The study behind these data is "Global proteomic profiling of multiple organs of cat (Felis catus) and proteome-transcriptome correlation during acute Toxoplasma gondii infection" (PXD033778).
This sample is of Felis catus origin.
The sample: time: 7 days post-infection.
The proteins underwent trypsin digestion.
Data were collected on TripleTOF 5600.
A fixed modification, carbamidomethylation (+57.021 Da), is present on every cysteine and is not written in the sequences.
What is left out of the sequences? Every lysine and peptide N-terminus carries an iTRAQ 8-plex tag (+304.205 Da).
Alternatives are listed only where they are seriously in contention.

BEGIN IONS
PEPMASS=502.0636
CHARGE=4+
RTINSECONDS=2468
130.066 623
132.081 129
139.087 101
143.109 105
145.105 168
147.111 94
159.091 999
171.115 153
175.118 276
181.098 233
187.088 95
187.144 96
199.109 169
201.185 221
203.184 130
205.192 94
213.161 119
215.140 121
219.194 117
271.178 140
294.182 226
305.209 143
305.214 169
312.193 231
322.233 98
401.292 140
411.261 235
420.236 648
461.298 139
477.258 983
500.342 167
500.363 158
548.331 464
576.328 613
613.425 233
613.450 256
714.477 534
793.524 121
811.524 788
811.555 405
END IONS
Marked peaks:
  159.091 immonium W
  477.258 b2
  420.236 b1
  576.328 b3
  714.477 y6
  548.331 a3
  811.555 y7
  175.118 y1
  613.450 y5
  411.261 int(PTLV)
  613.425 y8-H2O^2+
  181.098 int(PT-H2O)
  312.193 int(PTL)
  294.182 int(PTL-H2O)
  199.109 int(PT)
  305.214 whole tag
  500.363 y4
  271.178 y2-NH3
  401.292 y3
  215.140 int(TL)
  793.524 y7-H2O
  213.161 int(LV)
  187.144 int(TL-CO)
Peptide call: DGVWKPTLVILR (very high)
Modified residues: only the fixed ones | Molecular formula: C80[13C]14H157N23[15N]2O22 | Mass error: -4.6 ppm | Share of listed intensity explained: 69% | Backbone bonds with an ion: 9 of 11 | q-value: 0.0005